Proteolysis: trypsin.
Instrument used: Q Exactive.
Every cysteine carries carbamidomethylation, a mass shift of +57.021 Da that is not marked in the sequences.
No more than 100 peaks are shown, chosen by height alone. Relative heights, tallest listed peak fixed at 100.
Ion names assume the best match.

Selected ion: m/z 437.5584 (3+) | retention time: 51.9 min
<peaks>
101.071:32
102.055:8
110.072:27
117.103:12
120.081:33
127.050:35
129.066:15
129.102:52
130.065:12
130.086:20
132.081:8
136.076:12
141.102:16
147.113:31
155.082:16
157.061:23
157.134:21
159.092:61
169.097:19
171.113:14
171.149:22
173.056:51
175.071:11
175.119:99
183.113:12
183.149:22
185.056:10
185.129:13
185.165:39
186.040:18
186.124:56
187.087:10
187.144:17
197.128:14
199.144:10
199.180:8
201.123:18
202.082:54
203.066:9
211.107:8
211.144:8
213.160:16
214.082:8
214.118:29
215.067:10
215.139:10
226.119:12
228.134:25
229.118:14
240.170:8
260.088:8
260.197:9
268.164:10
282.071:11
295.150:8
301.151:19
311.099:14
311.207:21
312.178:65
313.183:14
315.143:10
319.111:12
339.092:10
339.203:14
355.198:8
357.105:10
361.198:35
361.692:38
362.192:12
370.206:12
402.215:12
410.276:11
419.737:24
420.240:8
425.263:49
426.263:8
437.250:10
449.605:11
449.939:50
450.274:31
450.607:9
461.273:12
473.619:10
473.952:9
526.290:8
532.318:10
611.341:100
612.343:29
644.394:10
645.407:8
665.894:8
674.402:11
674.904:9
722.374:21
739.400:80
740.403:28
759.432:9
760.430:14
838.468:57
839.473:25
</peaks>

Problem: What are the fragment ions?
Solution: 175.119 (y1 +R), 312.178 (y2 +H), 425.263 (y3 +L), 611.341 (y4 +W), 739.400 (y5 +Q), 370.206 (y5++), 838.468 (y6 +V), 419.737 (y6++), 526.290 (y8++ +NV), 173.056 (b2 +GN[Deamidated]), 260.088 (b3 +S), 295.150 (y2-NH3), 722.374 (y5-NH3), 361.692 (y5-NH3++), 357.105 (b4-NH3), 301.151 (internal SNV), 101.071 (immonium Q), 110.072 (immonium H), 159.092 (immonium W), 313.183 (y2 isotope), 362.192 (y5-NH3++ isotope), 420.240 (y6++ isotope), 426.263 (y3 isotope), 612.343 (y4 isotope), 740.403 (y5 isotope), 839.473 (y6 isotope)

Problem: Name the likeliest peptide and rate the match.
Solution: {"GN[Deamidated]SNVVQWLHR": 0.98}

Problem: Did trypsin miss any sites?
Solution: The peptide contains none.

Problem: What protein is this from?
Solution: Glutathione S-transferase domain protein (MXAN_0864, Q1DDZ8), residues 181 to 191.

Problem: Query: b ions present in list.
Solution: b2 and b3.

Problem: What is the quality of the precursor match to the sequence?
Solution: Theoretical m/z 437.5582; mass error +0.5 ppm.